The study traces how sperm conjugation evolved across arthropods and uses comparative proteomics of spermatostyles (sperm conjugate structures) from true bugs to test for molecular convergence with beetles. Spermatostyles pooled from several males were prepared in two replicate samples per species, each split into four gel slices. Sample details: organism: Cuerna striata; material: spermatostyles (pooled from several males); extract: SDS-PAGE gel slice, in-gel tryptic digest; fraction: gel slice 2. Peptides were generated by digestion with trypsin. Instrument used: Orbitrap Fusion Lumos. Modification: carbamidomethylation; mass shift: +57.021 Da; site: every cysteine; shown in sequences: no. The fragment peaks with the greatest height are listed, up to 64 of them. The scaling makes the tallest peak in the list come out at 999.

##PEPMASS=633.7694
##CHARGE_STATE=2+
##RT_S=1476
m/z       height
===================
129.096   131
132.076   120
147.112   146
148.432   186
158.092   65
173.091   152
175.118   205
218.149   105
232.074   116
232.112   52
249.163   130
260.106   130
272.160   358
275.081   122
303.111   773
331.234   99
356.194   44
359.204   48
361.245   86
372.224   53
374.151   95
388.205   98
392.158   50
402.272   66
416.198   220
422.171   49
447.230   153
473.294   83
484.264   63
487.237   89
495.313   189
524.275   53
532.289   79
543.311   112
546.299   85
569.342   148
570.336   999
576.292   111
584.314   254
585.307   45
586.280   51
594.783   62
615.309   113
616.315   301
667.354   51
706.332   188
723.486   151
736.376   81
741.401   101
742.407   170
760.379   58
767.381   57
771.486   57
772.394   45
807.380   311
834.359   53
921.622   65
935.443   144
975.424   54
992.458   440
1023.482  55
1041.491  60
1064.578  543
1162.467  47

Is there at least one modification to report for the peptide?
No modifications to list.

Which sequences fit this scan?
NCGQTCVSANR - 0.99

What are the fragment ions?
158.092  y1-NH3
175.118  y1
275.081  b2
447.230  y4
546.299  y5
706.332  y6
807.380  y7
935.443  y8
975.424  y9-NH3
992.458  y9

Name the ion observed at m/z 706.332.
Peak at m/z 706.332, assigned y6: the last 6 residues (CVSANR), charge 1+.

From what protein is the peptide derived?
Aldehyde dehydrogenase domain-containing protein (g.20142, A0A1B6FCG2, Cuerna arida), residues 314 to 324.

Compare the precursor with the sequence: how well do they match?
The theoretical value, m/z 633.7693, yields a relative error of +0.1 ppm.